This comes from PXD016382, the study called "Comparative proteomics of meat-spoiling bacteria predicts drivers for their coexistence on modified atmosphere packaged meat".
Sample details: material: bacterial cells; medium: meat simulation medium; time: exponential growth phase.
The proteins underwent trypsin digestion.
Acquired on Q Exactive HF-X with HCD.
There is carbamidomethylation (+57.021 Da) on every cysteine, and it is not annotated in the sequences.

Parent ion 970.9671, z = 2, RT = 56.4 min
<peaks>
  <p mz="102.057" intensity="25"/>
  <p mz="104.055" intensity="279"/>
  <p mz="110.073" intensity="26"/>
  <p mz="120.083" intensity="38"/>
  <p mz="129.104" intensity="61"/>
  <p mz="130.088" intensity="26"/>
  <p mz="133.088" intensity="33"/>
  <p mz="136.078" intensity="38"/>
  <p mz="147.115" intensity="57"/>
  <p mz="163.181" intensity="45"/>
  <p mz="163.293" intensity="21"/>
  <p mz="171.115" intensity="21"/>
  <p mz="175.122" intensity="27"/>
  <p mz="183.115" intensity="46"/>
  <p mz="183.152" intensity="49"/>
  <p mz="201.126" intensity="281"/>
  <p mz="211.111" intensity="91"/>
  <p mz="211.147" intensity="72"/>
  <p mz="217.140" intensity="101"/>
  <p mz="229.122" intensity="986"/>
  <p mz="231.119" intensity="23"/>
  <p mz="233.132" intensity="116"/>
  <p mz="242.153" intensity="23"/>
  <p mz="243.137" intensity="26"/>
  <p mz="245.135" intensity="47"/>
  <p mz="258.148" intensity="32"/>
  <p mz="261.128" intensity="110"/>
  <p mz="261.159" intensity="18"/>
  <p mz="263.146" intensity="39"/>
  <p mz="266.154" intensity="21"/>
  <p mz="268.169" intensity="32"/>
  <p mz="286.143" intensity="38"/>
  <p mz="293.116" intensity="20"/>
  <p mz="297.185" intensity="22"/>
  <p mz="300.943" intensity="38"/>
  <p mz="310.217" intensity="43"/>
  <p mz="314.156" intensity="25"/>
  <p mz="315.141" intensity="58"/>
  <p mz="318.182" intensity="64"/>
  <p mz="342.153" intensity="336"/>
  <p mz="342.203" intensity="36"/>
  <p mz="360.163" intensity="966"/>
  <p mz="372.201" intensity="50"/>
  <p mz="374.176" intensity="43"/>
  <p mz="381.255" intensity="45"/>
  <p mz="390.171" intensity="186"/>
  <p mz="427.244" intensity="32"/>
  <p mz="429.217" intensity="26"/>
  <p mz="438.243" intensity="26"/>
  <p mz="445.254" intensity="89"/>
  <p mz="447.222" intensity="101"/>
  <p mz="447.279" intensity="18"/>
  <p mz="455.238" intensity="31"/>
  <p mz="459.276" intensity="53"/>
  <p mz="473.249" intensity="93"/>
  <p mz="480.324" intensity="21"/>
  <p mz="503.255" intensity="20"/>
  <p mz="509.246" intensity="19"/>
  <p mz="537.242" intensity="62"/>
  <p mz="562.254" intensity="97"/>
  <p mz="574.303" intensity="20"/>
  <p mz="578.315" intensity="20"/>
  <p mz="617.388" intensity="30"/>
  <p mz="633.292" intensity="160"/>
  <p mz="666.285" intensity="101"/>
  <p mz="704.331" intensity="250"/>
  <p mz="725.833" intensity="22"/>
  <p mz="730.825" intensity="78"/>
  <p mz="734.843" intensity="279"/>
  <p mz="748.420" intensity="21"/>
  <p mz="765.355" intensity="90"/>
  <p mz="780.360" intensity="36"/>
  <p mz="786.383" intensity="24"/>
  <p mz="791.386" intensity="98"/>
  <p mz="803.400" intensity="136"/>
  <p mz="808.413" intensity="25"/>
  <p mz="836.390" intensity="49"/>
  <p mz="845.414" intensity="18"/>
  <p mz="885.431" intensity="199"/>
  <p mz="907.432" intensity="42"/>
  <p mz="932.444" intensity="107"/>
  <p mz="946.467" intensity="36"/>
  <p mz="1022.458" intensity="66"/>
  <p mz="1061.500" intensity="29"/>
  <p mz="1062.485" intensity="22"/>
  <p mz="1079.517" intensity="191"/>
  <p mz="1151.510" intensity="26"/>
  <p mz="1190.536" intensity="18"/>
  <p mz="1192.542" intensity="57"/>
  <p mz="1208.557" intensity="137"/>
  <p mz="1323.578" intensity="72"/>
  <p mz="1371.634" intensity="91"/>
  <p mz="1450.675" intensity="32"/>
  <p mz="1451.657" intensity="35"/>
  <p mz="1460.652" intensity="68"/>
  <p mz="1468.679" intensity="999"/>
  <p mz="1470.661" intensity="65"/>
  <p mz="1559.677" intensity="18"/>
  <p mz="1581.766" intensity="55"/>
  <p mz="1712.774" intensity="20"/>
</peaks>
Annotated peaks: 147.115 is y1 +K, 261.159 is y2 +N, 318.182 is y3 +G, 447.222 is y4 +E, 562.254 is y5 +D, 633.292 is y6 +A, 704.331 is y7 +A, 803.400 is y8 +V, 932.444 is y9 +E, 1079.517 is y10 +F, 1208.557 is y11 +E, 1371.634 is y12 +Y, 1468.679 is y13 +P, 734.843 is y13++, 1581.766 is y14 +L, 791.386 is y14++, 229.122 is b2 +EV, 360.163 is b3 +M, 473.249 is b4 +L, 129.104 is y1-H2O, 130.088 is y1-NH3, 429.217 is y4-H2O, 1061.500 is y10-H2O, 1062.485 is y10-NH3, 1450.675 is y13-H2O, 1451.657 is y13-NH3, 725.833 is y13-H2O++, 211.111 is b2-H2O, 342.153 is b3-H2O, 455.238 is b4-H2O, 102.057 is a1, 201.126 is a2, 445.254 is a4, 171.115 is int(VA), 183.152 is int(LP-CO), 211.147 is int(LP), 217.140 is int(ML-CO), 231.119 is int(VM), 233.132 is int(PY-CO), 242.153 is int(VAA), 245.135 is int(ML), 261.128 is int(PY), 293.116 is int(YE), 390.171 is int(PYE), 503.255 is int(LPYE), 537.242 is int(PYEF), 666.285 is int(PYEFE), 765.355 is int(PYEFEV), 104.055 is immonium M, 120.083 is immonium F, 136.078 is immonium Y
Sequence: EVMLPYEFEVAADEGNK
Estimated confidence: 0.99
Could also be: none
Elemental formula: C86H129N19O30S
Explained intensity: 79%
From protein: GTPase HflX (hflX, A0AAW8RAT5)
Species: Carnobacterium divergens
Precursor neutral mass: 1939.920 Da
Order not shown by the fragments: E1-V2